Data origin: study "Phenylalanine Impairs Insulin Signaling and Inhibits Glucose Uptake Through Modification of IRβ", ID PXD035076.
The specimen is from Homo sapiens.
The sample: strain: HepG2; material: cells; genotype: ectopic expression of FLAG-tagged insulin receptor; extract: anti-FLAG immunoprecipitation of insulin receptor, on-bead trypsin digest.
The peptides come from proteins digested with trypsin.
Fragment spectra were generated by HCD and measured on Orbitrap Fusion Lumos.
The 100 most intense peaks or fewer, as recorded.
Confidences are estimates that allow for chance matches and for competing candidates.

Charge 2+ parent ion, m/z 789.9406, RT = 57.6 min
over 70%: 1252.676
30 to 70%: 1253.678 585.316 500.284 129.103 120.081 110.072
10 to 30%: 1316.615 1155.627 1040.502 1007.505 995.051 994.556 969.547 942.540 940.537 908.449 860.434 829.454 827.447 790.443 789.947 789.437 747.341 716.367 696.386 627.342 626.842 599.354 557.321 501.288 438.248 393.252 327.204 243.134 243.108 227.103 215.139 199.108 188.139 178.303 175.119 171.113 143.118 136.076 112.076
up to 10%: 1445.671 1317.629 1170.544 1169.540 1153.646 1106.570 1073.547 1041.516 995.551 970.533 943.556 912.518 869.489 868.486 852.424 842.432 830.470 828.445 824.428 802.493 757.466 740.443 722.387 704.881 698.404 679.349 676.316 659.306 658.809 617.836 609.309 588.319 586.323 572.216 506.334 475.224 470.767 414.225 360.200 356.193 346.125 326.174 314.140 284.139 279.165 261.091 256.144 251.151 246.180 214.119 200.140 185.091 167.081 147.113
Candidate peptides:
1. [Formyl]-GLKPWTQYAIFVK - 80%
Peak annotations:
| m/z | ion |
|---|---|
| 147.113 | y1 +K |
| 246.180 | y2 +V |
| 393.252 | y3 +F |
| 506.334 | y4 +I |
| 740.443 | y6 +YA |
| 868.486 | y7 +Q |
| 969.547 | y8 +T |
| 1155.627 | y9 +W |
| 1252.676 | y10 +P |
| 626.842 | y10++ |
| 199.108 | b2 +[Formyl]-GL |
| 327.204 | b3 +K |
| 356.193 | b6++ +PWT |
| 1073.547 | b9 +QYA |
| 129.103 | y1-H2O |
| 617.836 | y10-H2O++ |
| 585.316 | b10-NH3++ |
| 171.113 | a2 |
| 676.316 | int(PWTQY) |
| 120.081 | immonium F |
| 136.076 | immonium Y |
| 627.342 | y10++ iso1 |
| 1253.678 | y10 iso1 |